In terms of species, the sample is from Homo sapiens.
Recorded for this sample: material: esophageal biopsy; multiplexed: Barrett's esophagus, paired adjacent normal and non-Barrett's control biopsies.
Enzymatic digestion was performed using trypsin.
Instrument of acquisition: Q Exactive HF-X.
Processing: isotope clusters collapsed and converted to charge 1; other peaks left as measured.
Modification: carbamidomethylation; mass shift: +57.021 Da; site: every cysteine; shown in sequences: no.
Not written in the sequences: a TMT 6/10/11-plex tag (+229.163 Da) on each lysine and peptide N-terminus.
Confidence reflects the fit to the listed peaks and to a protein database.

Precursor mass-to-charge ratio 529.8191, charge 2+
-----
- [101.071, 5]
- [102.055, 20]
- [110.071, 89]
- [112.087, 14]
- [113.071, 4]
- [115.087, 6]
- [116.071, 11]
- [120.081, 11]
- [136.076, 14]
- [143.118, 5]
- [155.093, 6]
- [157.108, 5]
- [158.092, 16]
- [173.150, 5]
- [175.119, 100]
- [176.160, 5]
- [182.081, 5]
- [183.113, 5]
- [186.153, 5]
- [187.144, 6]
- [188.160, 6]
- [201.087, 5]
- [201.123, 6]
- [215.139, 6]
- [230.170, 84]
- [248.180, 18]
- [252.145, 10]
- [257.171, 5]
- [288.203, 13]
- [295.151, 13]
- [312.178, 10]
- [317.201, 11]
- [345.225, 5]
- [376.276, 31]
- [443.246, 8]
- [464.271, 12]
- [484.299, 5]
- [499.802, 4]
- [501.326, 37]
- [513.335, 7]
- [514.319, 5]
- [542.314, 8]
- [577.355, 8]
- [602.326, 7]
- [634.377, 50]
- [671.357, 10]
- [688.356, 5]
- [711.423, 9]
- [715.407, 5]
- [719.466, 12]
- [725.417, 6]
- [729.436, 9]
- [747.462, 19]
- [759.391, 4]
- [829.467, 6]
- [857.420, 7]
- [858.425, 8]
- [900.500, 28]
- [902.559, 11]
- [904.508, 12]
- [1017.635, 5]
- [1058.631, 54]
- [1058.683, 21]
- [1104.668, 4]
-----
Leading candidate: SFLGIHR (prob. 0.98)
PTMs: only the fixed ones
Calculated mass: 1057.6236 Da
Mass error: +0.1 ppm
Share of listed intensity explained: 54%
From protein: Alpha-2-macroglobulin-like protein 1 (A2ML1, A8K2U0)
Stretches of unproven order: none
Fragment matches: 110.071 [imm. H] | 112.087 [imm. R-17] | 120.081 [imm. F] | 157.108 [y1-18] | 158.092 [y1-17] | 175.119 [y1] | 230.170 [whole tag] | 295.151 [y2-17] | 312.178 [y2] | 317.201 [b1] | 464.271 [b2] | 577.355 [b3] | 634.377 [b4] | 719.466 [a5] | 747.462 [b5] | 1058.631 [p]